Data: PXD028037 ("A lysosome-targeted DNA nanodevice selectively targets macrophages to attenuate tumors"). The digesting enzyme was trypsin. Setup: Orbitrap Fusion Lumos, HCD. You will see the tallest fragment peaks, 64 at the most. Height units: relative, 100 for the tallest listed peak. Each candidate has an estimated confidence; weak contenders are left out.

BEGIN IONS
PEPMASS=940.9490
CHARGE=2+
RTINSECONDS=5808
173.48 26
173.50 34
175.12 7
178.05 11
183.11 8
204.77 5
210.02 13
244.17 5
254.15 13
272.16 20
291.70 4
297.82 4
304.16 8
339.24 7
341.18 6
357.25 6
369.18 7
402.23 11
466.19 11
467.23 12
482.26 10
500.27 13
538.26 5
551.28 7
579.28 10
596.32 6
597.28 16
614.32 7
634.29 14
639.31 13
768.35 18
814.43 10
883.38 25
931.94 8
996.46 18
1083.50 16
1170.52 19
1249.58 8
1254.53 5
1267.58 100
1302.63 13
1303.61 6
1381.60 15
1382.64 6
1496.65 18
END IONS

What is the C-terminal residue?
That is arginine (R).

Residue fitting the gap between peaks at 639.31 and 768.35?
The observed gap, 129.04, agrees with the residue mass of glutamate (E), 129.04.

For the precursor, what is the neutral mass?
Multiplying (m/z − 1.00728) by 2 gives a neutral mass of 1879.883 Da.

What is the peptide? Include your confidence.
LGTLDNPSSLDETAYER (0.99)

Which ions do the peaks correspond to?
y1 175.12; a3 244.17; b3-H2O 254.15; b3 272.16; y2 304.16; y3 467.23; b5-H2O 482.26; b5 500.27; y4 538.26; b6-NH3 597.28; b6 614.32; y11(2+) 634.29; y5 639.31; y6 768.35; y7 883.38; p-H2O(2+) 931.94; y8 996.46; y9 1083.50; y10 1170.52; y11-H2O 1249.58; y11 1267.58; y13 1496.65

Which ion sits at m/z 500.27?
m/z 500.27 is b5: the first 5 residues (LGTLD), charge 1+.

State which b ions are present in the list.
b3, b5 and b6.

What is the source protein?
Frataxin, mitochondrial (Fxn, O35943), residues 78 to 94.